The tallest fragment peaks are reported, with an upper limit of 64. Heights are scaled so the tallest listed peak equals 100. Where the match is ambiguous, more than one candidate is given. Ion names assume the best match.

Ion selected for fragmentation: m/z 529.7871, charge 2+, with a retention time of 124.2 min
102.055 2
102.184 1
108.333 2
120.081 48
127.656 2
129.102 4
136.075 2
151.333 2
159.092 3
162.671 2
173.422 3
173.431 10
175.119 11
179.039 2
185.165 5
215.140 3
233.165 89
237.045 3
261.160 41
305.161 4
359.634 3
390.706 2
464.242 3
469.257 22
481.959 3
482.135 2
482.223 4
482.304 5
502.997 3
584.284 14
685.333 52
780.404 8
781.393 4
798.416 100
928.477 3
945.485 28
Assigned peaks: 175.119 y1, 469.257 y3, 584.284 y4, 685.333 y5, 798.416 y6, 945.485 y7, 261.160 b2, 305.161 y2-17, 780.404 y6-18, 781.393 y6-17, 390.706 y6-18(2+), 464.242 y7-18(2+), 233.165 a2, 215.140 int. LT, 120.081 imm. F
ID: LFLTDFFR
Est. probability: 99%
Close rivals: none found
PTMs: none
Theoretical neutral mass: 1057.5597 Da
Precursor mass error: -0.0 ppm
Explained intensity: 87%
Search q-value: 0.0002
Protein match: Bifunctional heparan sulfate N-deacetylase/N-sulfotransferase 2 (Ndst2, P52850)
Location: 845-852
Protein's organism: Mus musculus
Observed mass: 1057.560 Da
Residues whose order the peaks leave open: none

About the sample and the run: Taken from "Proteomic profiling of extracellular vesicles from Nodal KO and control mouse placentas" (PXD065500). organism=Mus musculus. Sample conditions: material: placental extracellular vesicles; time: embryonic day 10.5; extract: size exclusion chromatography EVs, gel band. Digestion enzyme: trypsin. Spectra from Orbitrap Fusion.